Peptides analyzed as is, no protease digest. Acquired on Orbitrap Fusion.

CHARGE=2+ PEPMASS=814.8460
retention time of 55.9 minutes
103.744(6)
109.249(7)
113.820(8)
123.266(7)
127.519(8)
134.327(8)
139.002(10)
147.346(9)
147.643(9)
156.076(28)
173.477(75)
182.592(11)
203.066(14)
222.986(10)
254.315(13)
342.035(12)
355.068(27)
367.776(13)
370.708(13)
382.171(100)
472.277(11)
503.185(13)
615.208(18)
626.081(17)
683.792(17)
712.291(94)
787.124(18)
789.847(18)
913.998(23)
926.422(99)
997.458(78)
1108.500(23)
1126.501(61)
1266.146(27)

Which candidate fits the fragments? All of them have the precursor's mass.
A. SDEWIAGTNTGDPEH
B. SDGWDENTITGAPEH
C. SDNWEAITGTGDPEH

Result: C, SDNWEAITGTGDPEH. Compare the matched b and y ions: 3 for A, 3 for B and 8 for C.

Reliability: 0.99
Assigned peaks: y(1) (156.076) | y(3) (382.171) | y(7) (712.291) | y(9) (926.422) | y(10) (997.458) | y(11) (1126.501) | b(2) (203.066) | b(4) (503.185) | y(11)-H2O (1108.500) | b(5)-NH3 (615.208)